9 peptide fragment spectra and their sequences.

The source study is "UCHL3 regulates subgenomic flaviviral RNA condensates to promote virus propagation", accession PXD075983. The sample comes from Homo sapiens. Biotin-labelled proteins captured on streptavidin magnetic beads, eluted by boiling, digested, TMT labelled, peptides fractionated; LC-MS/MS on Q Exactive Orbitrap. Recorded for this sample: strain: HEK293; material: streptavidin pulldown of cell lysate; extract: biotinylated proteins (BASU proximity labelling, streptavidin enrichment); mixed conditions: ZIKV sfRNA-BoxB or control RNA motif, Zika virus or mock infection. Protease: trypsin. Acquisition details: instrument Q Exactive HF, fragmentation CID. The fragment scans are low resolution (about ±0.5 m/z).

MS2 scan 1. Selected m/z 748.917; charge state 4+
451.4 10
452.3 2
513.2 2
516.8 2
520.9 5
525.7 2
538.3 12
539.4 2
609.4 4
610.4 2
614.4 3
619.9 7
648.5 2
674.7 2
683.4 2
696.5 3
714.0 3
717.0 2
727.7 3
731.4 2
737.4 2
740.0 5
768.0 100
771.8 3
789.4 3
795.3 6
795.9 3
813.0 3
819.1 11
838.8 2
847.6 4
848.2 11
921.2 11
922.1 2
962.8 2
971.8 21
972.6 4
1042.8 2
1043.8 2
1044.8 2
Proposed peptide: (+304.21)-DTSK(+304.21)PTPGTSLFTPSEGAASK(+304.21) with an M+1 precursor, probability 99%
Formula: C113[13C]21H218N26[15N]6O43
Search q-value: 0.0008
Taxon: Homo sapiens
Labelled peaks: 451.4: y1, 452.3: y1 isotope, 520.9: b4++, 538.3: y2, 539.4: y2 isotope, 609.4: y3, 610.4: y3 isotope, 619.9: b6++, 847.6: b11++, 921.2: b12++, 971.8: b13++

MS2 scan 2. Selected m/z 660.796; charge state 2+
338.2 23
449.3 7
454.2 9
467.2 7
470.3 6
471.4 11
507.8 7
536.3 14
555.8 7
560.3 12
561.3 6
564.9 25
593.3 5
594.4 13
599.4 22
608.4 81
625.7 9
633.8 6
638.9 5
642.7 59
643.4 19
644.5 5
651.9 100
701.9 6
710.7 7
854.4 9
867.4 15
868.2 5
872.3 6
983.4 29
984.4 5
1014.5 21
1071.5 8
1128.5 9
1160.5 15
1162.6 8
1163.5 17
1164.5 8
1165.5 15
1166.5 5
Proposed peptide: (+304.21)-GSSGGGC(+57.02)FGGSS, probability 99%
Formula: C46[13C]7H82N14[15N]2O21S
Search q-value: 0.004
Taxon: Homo sapiens
Cleavage: one end was not made by the enzyme
Labelled peaks: 449.3: b2, 454.2: y5, 536.3: b3, 593.3: b4, 651.9: precursor-H2O++, 854.4: y10-H2O, 867.4: b7, 868.2: b7 isotope, 872.3: y10, 1014.5: b8, 1071.5: b9, 1128.5: b10

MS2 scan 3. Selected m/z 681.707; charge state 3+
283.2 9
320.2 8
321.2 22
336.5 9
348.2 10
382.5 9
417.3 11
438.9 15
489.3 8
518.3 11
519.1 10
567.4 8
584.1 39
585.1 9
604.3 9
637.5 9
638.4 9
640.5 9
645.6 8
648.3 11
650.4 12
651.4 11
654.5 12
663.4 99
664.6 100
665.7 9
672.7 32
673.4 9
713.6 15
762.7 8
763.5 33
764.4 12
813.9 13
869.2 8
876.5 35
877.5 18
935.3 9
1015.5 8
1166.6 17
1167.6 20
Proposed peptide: (+304.21)-NAC(+57.02)LLPAYFAVTEIR with an M+1 precursor, probability 85%; else another sequence or form, probability 15%
Formula: C87[13C]7H149N21[15N]2O25S
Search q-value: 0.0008
Taxon: Homo sapiens
Labelled peaks: 382.5: b4++, 417.3: y3, 438.9: b5++, 518.3: y4, 584.1: y10++, 604.3: b8++, 640.5: y11++, 650.4: b3, 713.6: b10++, 762.7: b11++, 813.9: b12++, 869.2: b13-H2O++, 876.5: b5, 877.5: b5 isotope, 1166.6: y10

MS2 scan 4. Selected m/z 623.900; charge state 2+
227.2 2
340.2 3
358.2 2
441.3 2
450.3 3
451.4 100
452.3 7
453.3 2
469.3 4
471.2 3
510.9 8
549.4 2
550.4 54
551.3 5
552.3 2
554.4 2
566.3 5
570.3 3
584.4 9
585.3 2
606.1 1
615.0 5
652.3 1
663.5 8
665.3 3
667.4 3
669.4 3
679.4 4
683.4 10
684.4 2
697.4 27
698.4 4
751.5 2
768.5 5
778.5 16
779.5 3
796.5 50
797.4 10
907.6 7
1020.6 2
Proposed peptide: LLLEDLVK(+304.21), probability 99%
Formula: C52[13C]7H104N10[15N]2O16
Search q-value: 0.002
Taxon: Homo sapiens
Labelled peaks: 227.2: b2, 340.2: b3, 451.4: y1, 452.3: y1 isotope, 469.3: b4, 510.9: y6++, 550.4: y2, 551.3: y2 isotope, 566.3: b5-H2O, 584.4: b5, 585.3: b5 isotope, 615.0: precursor-H2O++, 663.5: y3, 669.4: a6, 679.4: b6-H2O, 697.4: b6, 698.4: b6 isotope, 768.5: a7, 778.5: y4, 796.5: b7, 797.4: b7 isotope, 907.6: y5

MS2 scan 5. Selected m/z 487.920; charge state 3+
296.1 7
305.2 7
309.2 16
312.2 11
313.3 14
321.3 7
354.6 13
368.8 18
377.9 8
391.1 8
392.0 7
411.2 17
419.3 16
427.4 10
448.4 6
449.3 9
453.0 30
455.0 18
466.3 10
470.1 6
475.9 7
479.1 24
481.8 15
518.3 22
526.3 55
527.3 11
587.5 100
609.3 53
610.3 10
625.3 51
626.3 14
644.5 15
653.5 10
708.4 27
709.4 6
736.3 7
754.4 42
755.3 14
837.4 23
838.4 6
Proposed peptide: (+304.21)-GSC(+57.02)VEVDVHR, probability 99%
Formula: C54[13C]7H101N17[15N]2O20S
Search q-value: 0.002
Taxon: Homo sapiens
Cleavage: one end was not made by the enzyme
Labelled peaks: 312.2: y2, 313.3: y5++, 368.8: y6-H2O++, 377.9: y6++, 411.2: y3, 419.3: b5++, 427.4: y7++, 449.3: b2, 526.3: y4, 527.3: y4 isotope, 609.3: b3, 610.3: b3 isotope, 625.3: y5, 626.3: y5 isotope, 644.5: b9++, 708.4: b4, 709.4: b4 isotope, 736.3: y6-H2O, 754.4: y6, 755.3: y6 isotope, 837.4: b5, 838.4: b5 isotope

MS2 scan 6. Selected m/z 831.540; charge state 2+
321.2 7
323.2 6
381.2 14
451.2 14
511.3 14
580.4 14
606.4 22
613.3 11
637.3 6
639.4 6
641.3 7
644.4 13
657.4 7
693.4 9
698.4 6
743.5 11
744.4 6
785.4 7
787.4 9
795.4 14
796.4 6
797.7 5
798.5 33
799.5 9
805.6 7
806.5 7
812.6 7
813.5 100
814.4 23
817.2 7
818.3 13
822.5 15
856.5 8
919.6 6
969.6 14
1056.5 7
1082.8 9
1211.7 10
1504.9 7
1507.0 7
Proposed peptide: (+304.21)-PLEVLLLEK(+304.21), probability 99%
Formula: C66[13C]14H138N12[15N]4O20
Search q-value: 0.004
Taxon: Homo sapiens
Labelled peaks: 451.2: y1, 580.4: y2, 644.4: b3, 693.4: y3, 743.5: b4, 744.4: b4 isotope, 822.5: precursor-H2O++, 856.5: b5, 919.6: y5, 969.6: b6, 1082.8: b7, 1211.7: b8

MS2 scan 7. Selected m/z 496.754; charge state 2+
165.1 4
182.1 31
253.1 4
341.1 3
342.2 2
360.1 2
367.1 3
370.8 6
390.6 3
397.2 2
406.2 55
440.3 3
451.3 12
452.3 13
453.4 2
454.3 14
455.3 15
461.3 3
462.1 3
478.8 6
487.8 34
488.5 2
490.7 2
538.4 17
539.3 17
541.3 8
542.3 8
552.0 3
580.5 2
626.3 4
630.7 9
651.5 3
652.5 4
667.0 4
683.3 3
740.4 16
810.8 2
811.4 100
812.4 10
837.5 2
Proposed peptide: (+304.21)-FSSGGAY, probability 99%
Formula: C39[13C]7H66N8[15N]2O14
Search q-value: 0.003
Taxon: Homo sapiens
Cleavage: one end was not made by the enzyme
Labelled peaks: 165.1: y1-NH3, 182.1: y1, 253.1: y2, 367.1: y4, 452.3: b1, 453.4: b1 isotope, 454.3: y5, 487.8: precursor-H2O++, 539.3: b2, 541.3: y6, 626.3: b3, 683.3: b4, 740.4: b5, 811.4: b6, 812.4: b6 isotope

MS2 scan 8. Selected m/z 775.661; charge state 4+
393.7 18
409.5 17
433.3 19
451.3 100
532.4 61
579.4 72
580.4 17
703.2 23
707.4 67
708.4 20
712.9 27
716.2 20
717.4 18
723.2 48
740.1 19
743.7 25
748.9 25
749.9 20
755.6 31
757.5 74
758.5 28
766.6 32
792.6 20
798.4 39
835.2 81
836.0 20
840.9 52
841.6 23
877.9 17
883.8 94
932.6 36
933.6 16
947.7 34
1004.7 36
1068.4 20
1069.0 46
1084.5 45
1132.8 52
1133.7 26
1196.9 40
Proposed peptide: (+304.21)-QAAQTQPSQSSHLPQNQQQQQK(+304.21) with an M+1 precursor, probability 85%; else another sequence or form, probability 15%
Formula: C117[13C]14H214N38[15N]4O44
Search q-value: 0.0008
Taxon: Homo sapiens
Labelled peaks: 433.3: b1, 451.3: y1, 579.4: y2, 580.4: y2 isotope, 707.4: y3, 708.4: y3 isotope, 723.2: y16+++, 835.2: b13++, 840.9: y11++, 932.6: b6, 933.6: b6 isotope, 947.7: b15++, 1004.7: b16++, 1068.4: b17++, 1084.5: y16++, 1132.8: b18++, 1196.9: b19++

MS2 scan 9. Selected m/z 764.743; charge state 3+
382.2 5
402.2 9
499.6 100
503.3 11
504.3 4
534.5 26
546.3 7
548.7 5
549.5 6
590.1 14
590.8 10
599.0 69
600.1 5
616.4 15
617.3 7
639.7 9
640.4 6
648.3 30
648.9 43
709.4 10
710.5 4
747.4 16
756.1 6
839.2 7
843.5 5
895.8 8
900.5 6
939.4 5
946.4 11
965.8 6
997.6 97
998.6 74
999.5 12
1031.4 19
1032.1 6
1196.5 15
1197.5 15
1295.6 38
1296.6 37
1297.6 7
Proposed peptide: (+304.21)-QLYDNEEVPGGGIITGIGR, probability 99%
Formula: C94[13C]7H163N25[15N]2O33
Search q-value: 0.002
Taxon: Homo sapiens
Cleavage: one end was not made by the enzyme
Labelled peaks: 402.2: y4, 499.6: y11++, 503.3: y5, 504.3: y5 isotope, 534.5: b6++, 546.3: b2, 548.7: y12++, 599.0: b7++, 616.4: y6, 617.3: y6 isotope, 648.3: b8++, 709.4: b3, 710.5: b3 isotope, 839.2: b13++, 843.5: y9, 900.5: y10, 946.4: b15++, 997.6: y11, 998.6: y11 isotope, 1031.4: b17++, 1196.5: b7, 1295.6: b8, 1296.6: b8 isotope